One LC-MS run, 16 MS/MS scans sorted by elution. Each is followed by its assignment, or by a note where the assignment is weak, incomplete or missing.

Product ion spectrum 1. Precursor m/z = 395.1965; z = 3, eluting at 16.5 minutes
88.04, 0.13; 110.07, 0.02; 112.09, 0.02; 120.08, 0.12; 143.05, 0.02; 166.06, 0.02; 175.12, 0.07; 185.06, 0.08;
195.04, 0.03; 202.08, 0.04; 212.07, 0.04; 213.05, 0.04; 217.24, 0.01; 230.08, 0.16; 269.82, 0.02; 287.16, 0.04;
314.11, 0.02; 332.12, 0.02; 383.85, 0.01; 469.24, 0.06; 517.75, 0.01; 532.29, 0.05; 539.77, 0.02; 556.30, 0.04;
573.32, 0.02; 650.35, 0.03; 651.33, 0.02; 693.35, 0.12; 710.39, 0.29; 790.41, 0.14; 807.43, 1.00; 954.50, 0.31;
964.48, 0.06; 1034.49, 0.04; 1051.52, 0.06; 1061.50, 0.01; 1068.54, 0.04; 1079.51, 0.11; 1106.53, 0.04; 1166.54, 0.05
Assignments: 88.04 -> a1 | 110.07 -> imm. H | 112.09 -> imm. R-NH3 | 120.08 -> imm. F | 175.12 -> y1 | 202.08 -> a2 | 212.07 -> b2-H2O | 213.05 -> b2-NH3 | 230.08 -> b2 | 269.82 -> y6^3 | 287.16 -> y4^2 | 469.24 -> y7-NH3^2 | 556.30 -> y4-NH3 | 573.32 -> y4 | 693.35 -> y5-NH3 | 790.41 -> y6-NH3 | 807.43 -> y6 | 954.50 -> y7 | 1051.52 -> y8-NH3 | 1068.54 -> y8
Plausible peptides: {"DNFPHNQRR": 0.99}
PTMs: none

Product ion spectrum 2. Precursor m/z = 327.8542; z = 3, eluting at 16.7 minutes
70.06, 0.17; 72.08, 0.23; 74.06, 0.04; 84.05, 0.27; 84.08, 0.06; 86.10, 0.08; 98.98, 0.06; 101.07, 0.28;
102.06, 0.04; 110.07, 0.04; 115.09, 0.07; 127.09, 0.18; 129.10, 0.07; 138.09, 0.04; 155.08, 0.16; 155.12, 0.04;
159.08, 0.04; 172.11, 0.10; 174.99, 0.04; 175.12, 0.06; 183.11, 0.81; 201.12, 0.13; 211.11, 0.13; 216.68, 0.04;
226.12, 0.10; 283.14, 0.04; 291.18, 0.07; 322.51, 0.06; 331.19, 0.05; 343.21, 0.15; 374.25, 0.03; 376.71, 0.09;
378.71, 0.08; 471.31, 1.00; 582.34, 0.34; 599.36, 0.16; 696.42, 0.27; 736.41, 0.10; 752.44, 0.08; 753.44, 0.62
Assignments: 70.06 -> imm. P | 72.08 -> imm. V | 74.06 -> y1^2 | 84.05 -> imm. E-H2O | 84.08 -> imm. K-NH3 | 101.07 -> imm. Q | 102.06 -> a1 | 127.09 -> int(GP-CO) | 129.10 -> y1-H2O | 155.08 -> int(GP) | 201.12 -> a2 | 211.11 -> b2-H2O | 226.12 -> int(PQ) | 283.14 -> int(GPQ) | 374.25 -> y3 | 471.31 -> y4 | 582.34 -> y5-NH3 | 599.36 -> y5 | 696.42 -> y6 | 736.41 -> y7-NH3 | 753.44 -> y7
Plausible peptides: {"EVGPQPARK": 0.99}
PTMs: none

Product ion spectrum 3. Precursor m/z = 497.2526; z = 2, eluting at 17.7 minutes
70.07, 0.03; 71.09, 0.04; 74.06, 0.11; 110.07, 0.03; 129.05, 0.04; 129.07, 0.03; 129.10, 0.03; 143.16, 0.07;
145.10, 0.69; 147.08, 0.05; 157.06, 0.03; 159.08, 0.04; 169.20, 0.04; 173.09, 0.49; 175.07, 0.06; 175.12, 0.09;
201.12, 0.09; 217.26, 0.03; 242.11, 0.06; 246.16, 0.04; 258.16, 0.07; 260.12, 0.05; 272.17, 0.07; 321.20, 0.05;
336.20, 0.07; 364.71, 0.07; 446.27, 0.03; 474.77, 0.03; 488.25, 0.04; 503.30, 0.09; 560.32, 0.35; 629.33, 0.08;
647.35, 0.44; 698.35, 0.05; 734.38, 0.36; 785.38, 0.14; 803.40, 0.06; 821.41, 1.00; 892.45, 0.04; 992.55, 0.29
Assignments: 74.06 -> a1 | 145.10 -> a2 | 147.08 -> int(SS-CO) | 157.06 -> int(SS-H2O) | 159.08 -> int(AS) | 173.09 -> b2 | 175.07 -> int(SS) | 175.12 -> y1 | 201.12 -> int(SI) | 242.11 -> b3-H2O | 246.16 -> y2 | 260.12 -> b3 | 446.27 -> y4 | 488.25 -> parent-H2O^2 | 503.30 -> y5 | 560.32 -> y6 | 629.33 -> y7-H2O | 647.35 -> y7 | 734.38 -> y8 | 803.40 -> y9-H2O | 821.41 -> y9 | 892.45 -> y10
Plausible peptides: {"TASSSGGSIAR": 0.99}
PTMs: none

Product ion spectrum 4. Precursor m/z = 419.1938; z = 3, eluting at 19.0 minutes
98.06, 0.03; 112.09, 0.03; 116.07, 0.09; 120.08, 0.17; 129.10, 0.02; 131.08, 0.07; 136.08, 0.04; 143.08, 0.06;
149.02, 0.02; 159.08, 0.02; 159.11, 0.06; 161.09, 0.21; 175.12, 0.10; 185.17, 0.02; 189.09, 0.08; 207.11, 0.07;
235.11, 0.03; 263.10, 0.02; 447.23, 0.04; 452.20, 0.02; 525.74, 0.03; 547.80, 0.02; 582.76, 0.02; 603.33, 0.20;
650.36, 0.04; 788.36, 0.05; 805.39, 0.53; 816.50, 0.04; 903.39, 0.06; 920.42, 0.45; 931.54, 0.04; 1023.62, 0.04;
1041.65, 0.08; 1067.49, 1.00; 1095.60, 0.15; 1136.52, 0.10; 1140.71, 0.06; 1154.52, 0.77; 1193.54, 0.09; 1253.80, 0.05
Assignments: 112.09 -> imm. R-NH3 | 120.08 -> imm. F | 161.09 -> a2 | 175.12 -> y1 | 189.09 -> b2 | 207.11 -> int(SF-CO) | 235.11 -> int(SF) | 263.10 -> int(FD) | 447.23 -> y4 | 452.20 -> y8-NH3^2 | 525.74 -> y9-NH3^2 | 603.33 -> y5 | 788.36 -> y7-NH3 | 805.39 -> y7 | 903.39 -> y8-NH3 | 920.42 -> y8 | 1067.49 -> y9 | 1136.52 -> y10-H2O | 1154.52 -> y10
Plausible peptides: {"TSFDSDRGSQR": 0.99}
PTMs: none

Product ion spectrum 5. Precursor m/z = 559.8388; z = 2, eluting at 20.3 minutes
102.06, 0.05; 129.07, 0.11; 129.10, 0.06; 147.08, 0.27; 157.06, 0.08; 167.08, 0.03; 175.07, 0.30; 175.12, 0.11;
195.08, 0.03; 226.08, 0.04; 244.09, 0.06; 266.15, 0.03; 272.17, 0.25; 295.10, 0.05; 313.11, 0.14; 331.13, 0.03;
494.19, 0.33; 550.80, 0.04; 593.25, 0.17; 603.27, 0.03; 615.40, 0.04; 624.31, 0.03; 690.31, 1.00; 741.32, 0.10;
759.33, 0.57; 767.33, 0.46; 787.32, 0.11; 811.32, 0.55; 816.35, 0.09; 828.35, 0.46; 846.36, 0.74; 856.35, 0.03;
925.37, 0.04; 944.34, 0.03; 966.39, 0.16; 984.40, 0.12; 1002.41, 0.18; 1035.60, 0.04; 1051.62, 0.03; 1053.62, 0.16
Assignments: 175.12 -> y1 | 272.17 -> y2 | 615.40 -> y5
Plausible peptides: {"DIFKKSKPR": 0.90}
PTMs: none

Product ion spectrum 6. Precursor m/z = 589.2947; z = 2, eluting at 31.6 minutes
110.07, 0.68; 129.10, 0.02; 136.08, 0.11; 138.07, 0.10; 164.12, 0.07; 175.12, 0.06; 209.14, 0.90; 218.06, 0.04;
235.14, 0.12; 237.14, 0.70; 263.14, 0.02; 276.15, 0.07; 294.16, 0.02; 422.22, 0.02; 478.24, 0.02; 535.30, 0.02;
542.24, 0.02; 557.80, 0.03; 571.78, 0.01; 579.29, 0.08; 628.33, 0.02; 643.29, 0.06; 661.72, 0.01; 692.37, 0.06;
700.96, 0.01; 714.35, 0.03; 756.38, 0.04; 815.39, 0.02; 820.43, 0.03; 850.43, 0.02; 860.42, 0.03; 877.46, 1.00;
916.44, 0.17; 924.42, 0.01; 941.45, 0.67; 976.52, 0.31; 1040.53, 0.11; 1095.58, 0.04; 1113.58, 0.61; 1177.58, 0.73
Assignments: 110.07 -> imm. H | 136.08 -> imm. Y | 175.12 -> y1 | 209.14 -> a2 | 237.14 -> b2 | 276.15 -> b3-H2O | 294.16 -> b3 | 422.22 -> b4 | 478.24 -> y4-CH4SO | 535.30 -> b5 | 542.24 -> y4 | 579.29 -> y5-CH4SO | 643.29 -> y5 | 692.37 -> y6-CH4SO | 756.38 -> y6 | 820.43 -> y7-CH4SO | 877.46 -> y8-CH4SO | 924.42 -> y8-NH3 | 941.45 -> y8 | 976.52 -> y9-CH4SO | 1040.53 -> y9 | 1177.58 -> parent
Plausible peptides: {"HVGQLTGM[Oxidation]YR": 0.99}
PTMs: oxidation on M8

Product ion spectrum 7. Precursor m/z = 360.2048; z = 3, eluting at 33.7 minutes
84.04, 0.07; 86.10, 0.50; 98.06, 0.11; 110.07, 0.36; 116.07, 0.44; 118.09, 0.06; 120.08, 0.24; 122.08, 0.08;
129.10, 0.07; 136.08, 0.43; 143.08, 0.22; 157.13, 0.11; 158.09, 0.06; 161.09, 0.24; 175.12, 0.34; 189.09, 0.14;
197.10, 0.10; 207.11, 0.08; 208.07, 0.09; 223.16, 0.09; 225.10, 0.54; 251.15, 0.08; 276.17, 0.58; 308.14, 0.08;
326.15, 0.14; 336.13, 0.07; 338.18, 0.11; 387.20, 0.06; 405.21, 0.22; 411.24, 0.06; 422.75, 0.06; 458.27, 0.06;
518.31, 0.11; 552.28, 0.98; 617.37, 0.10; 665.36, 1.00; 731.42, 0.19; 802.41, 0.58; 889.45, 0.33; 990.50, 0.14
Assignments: 84.04 -> imm. Q-NH3 | 86.10 -> imm. L/I | 136.08 -> imm. Y | 158.09 -> y1-NH3 | 175.12 -> y1 | 207.11 -> a2 | 422.75 -> y7^2 | 458.27 -> y8^2 | 518.31 -> y4 | 617.37 -> y5 | 731.42 -> y6
Plausible peptides: {"YAINVSQKR": 0.99}
PTMs: none
Likely interfering peptide: STSHIFETR, 3+, precursor 359.85. Ions: 189.09 -> b2 | 276.17 -> y2 | 405.21 -> y3 | 552.28 -> y4 | 665.36 -> y5 | 889.45 -> y7 | 990.50 -> y8

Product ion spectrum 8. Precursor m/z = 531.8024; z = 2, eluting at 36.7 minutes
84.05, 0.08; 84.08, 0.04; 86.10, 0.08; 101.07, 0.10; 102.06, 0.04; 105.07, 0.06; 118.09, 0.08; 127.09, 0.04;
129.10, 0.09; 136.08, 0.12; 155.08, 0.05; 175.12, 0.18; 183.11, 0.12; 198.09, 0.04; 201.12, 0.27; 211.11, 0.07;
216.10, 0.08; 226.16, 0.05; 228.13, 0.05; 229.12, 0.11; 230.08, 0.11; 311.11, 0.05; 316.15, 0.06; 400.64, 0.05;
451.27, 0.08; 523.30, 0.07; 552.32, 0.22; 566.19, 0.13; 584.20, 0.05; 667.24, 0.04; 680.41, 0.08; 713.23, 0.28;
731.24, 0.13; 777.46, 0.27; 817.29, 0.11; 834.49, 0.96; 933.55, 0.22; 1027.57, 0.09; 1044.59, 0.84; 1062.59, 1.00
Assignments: 84.05 -> imm. E-H2O | 84.08 -> imm. K-NH3 | 86.10 -> imm. L/I | 102.06 -> a1 | 127.09 -> int(GP-CO) | 136.08 -> imm. Y | 155.08 -> int(GP) | 175.12 -> y1 | 201.12 -> a2 | 211.11 -> b2-H2O | 226.16 -> int(PK) | 229.12 -> b2 | 451.27 -> y3 | 552.32 -> y4 | 680.41 -> y5 | 777.46 -> y6 | 834.49 -> y7 | 933.55 -> y8 | 1062.59 -> parent
Plausible peptides: {"EVGPKTYIR": 0.99}
PTMs: none

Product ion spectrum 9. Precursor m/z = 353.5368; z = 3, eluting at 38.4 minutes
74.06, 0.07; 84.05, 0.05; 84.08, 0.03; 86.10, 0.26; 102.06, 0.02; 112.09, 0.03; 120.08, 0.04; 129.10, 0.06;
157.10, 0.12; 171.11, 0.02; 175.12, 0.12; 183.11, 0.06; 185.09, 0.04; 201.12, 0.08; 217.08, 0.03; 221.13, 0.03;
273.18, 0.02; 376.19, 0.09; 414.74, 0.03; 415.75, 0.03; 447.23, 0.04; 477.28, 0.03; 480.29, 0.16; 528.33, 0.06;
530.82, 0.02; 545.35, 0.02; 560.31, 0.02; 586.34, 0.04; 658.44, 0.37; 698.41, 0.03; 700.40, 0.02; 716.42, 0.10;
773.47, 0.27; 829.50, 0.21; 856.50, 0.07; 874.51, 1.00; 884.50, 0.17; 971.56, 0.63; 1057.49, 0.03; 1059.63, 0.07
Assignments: 74.06 -> imm. T | 86.10 -> imm. L/I | 112.09 -> imm. R-NH3 | 157.10 -> a2 | 175.12 -> y1 | 185.09 -> b2 | 217.08 -> int(TD) | 273.18 -> y4^2 | 477.28 -> y8-H2O^2 | 528.33 -> y4-NH3 | 545.35 -> y4 | 658.44 -> y5 | 773.47 -> y6 | 856.50 -> y7-H2O | 874.51 -> y7 | 884.50 -> b8 | 971.56 -> y8
Plausible peptides: {"SPTDITLRR": 0.98}
PTMs: none

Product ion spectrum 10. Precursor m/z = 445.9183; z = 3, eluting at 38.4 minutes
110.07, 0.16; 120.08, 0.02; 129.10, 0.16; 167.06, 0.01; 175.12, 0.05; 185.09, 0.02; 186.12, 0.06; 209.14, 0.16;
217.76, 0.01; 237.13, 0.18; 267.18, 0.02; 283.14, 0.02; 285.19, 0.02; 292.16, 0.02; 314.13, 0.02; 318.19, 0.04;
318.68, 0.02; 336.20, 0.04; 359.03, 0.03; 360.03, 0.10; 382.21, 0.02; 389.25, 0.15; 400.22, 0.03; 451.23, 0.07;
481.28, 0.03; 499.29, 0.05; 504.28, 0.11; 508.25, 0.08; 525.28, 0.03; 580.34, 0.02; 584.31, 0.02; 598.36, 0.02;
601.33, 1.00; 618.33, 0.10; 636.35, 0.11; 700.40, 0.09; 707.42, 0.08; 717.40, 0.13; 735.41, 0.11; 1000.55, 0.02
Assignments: 175.12 -> y1 | 186.12 -> y3-H2O^2 | 209.14 -> a2 | 237.13 -> b2 | 285.19 -> int(GKV) | 292.16 -> y5-H2O^2 | 314.13 -> int(PDT) | 318.19 -> b3-H2O | 318.68 -> b6^2 | 336.20 -> b3 | 389.25 -> y3 | 400.22 -> int(VDGK) | 451.23 -> b4 | 504.28 -> y4 | 508.25 -> b5 | 584.31 -> y5-NH3 | 601.33 -> y5 | 618.33 -> b6-H2O | 636.35 -> b6 | 700.40 -> y6 | 707.42 -> a7 | 717.40 -> b7-H2O | 735.41 -> b7 | 1000.55 -> y9
Plausible peptides: {"HVVDGKVPDTLR": 0.99}
PTMs: none

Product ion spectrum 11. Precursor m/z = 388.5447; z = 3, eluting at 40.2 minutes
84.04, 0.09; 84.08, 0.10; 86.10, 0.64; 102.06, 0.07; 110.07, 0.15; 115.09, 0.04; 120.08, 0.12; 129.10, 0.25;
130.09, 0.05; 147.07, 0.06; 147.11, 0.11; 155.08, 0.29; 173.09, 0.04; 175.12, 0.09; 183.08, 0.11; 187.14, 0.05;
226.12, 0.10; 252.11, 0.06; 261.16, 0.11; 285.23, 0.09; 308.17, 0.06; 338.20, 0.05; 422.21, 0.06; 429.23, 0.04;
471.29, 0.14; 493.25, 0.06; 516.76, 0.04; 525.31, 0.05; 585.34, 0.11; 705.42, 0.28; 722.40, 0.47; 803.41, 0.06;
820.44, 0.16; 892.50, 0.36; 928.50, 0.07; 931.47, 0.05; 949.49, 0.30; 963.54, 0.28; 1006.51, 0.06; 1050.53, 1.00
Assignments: 84.08 -> imm. K-NH3 | 86.10 -> imm. L/I | 102.06 -> a1 | 110.07 -> imm. H | 129.10 -> y1-H2O | 130.09 -> y1-NH3 | 147.11 -> y1 | 173.09 -> a2 | 183.08 -> b2-H2O | 252.11 -> int(HN) | 261.16 -> y2 | 308.17 -> int(GIH) | 422.21 -> int(GIHN) | 471.29 -> y4 | 585.34 -> y5 | 722.40 -> y6 | 892.50 -> y8 | 963.54 -> y9
Plausible peptides: {"EAAGIHNPLNK": 0.99}
PTMs: none

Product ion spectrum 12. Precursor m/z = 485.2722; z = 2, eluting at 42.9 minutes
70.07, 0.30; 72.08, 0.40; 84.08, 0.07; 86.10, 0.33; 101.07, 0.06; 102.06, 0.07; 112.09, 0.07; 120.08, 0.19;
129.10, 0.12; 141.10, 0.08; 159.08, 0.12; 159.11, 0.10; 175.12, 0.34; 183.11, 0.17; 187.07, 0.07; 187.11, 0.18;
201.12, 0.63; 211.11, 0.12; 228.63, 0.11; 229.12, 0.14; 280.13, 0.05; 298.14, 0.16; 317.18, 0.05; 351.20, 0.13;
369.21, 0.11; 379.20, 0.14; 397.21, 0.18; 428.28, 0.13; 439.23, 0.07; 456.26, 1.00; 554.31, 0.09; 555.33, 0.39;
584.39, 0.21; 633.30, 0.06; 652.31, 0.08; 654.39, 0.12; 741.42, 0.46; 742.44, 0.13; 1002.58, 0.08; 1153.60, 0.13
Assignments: 70.07 -> imm. P | 72.08 -> imm. V | 102.06 -> a1 | 112.09 -> imm. R-NH3 | 159.11 -> int(VS-CO) | 175.12 -> y1 | 187.11 -> int(VS) | 201.12 -> a2 | 211.11 -> b2-H2O | 228.63 -> y4^2 | 229.12 -> b2 | 298.14 -> b3-H2O | 397.21 -> b4-H2O | 439.23 -> y4-NH3 | 456.26 -> y4 | 555.33 -> y5 | 654.39 -> y6 | 741.42 -> y7
Plausible peptides: {"EVSVVPPSR": 0.99}
PTMs: none

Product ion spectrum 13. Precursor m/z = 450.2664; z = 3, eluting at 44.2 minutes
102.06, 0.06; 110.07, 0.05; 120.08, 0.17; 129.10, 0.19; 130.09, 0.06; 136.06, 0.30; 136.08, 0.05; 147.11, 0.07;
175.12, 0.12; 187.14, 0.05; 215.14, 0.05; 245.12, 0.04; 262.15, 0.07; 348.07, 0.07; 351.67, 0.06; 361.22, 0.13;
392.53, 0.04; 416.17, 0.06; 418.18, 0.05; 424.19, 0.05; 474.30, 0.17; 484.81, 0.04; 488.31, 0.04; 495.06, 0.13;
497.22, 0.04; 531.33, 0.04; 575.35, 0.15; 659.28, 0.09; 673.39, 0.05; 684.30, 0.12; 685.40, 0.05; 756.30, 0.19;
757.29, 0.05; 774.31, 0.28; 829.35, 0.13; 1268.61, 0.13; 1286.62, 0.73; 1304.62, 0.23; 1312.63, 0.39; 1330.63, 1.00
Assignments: 102.06 -> a1 | 120.08 -> imm. F | 129.10 -> y1-H2O | 130.09 -> y1-NH3 | 147.11 -> y1 | 484.81 -> y8-NH3^2 | 488.31 -> y4
Plausible peptides: {"ESFQKLKIVEK": 0.60}

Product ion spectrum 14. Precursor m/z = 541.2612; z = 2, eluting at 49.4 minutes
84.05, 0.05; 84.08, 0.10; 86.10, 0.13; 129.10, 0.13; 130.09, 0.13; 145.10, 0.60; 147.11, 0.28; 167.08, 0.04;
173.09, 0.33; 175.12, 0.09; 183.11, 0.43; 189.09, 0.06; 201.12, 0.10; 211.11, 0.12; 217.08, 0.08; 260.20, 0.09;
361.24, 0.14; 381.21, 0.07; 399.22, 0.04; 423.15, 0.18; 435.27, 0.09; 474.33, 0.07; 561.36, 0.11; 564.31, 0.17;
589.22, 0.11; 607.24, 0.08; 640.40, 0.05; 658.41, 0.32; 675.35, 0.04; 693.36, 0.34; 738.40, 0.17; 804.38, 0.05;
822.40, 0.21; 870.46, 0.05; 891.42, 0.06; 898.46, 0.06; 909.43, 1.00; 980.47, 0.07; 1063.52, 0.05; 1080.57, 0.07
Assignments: 84.05 -> imm. E-H2O | 86.10 -> imm. L/I | 145.10 -> a2 | 173.09 -> b2 | 175.12 -> y1 | 189.09 -> int(SE-CO) | 217.08 -> int(SE) | 435.27 -> y3 | 564.31 -> y4 | 675.35 -> y5-H2O | 693.36 -> y5 | 804.38 -> y6-H2O | 822.40 -> y6 | 891.42 -> y7-H2O | 909.43 -> y7 | 980.47 -> y8
Plausible peptides: {"TASEEEFLR": 0.99}
PTMs: none

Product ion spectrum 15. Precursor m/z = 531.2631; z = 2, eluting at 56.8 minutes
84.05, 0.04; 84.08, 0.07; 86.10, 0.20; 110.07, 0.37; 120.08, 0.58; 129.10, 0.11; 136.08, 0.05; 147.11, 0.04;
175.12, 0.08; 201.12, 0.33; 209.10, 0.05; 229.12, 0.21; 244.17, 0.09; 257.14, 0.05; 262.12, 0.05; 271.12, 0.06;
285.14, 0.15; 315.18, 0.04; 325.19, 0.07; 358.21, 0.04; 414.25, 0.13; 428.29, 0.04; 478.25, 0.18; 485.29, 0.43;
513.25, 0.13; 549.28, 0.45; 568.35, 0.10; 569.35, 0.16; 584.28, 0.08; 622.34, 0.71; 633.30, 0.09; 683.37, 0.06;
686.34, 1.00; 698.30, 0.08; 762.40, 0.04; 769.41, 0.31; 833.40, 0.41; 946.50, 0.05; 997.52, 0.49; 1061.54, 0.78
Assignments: 86.10 -> imm. L/I | 110.07 -> imm. H | 120.08 -> imm. F | 175.12 -> y1 | 201.12 -> a2 | 209.10 -> int(HA) | 229.12 -> b2 | 257.14 -> int(FH-CO) | 285.14 -> int(FH) | 315.18 -> y3-CH4SO | 414.25 -> y4-CH4SO | 478.25 -> y4 | 485.29 -> y5-CH4SO | 513.25 -> b4 | 549.28 -> y5 | 584.28 -> b5 | 622.34 -> y6-CH4SO | 686.34 -> y6 | 769.41 -> y7-CH4SO | 946.50 -> y8
Plausible peptides: {"DLFHAVM[Oxidation]GR": 0.99}
PTMs: oxidation on M7

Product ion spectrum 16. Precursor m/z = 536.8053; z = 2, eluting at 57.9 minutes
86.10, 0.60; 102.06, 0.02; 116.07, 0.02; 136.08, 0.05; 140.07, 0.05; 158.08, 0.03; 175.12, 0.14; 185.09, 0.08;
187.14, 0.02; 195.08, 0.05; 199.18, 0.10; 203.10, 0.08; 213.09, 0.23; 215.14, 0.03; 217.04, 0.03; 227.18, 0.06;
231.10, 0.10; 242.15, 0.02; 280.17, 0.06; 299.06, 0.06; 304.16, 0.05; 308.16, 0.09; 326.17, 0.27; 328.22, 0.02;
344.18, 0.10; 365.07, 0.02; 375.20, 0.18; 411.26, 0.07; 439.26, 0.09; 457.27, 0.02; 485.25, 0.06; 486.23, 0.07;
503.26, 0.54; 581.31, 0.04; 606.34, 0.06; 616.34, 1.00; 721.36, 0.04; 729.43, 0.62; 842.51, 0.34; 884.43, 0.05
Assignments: 86.10 -> imm. L/I | 102.06 -> a1 | 175.12 -> y1 | 187.14 -> int(TL-CO) | 199.18 -> int(LL-CO) | 203.10 -> a2 | 213.09 -> b2-H2O | 215.14 -> int(TL) | 227.18 -> int(LL) | 231.10 -> b2 | 242.15 -> int(LQ) | 304.16 -> y2 | 326.17 -> b3-H2O | 328.22 -> int(TLL) | 344.18 -> b3 | 375.20 -> y3 | 439.26 -> b4-H2O | 457.27 -> b4 | 485.25 -> y4-H2O | 486.23 -> y4-NH3 | 503.26 -> y4 | 616.34 -> y5 | 729.43 -> y6 | 842.51 -> y7
Plausible peptides: {"ETLLLQAER": 0.99}
PTMs: none

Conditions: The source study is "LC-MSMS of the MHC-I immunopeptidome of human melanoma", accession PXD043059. The material is from Homo sapiens. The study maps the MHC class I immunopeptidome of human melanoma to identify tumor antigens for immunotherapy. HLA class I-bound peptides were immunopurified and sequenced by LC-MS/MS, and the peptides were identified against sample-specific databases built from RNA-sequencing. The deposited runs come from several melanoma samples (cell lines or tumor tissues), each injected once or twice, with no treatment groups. Sample conditions: extract: MHC class I immunoprecipitated peptides. Was there a digestion step? No, the peptides were measured without protease treatment. Tandem mass spectra were obtained on orbitrap.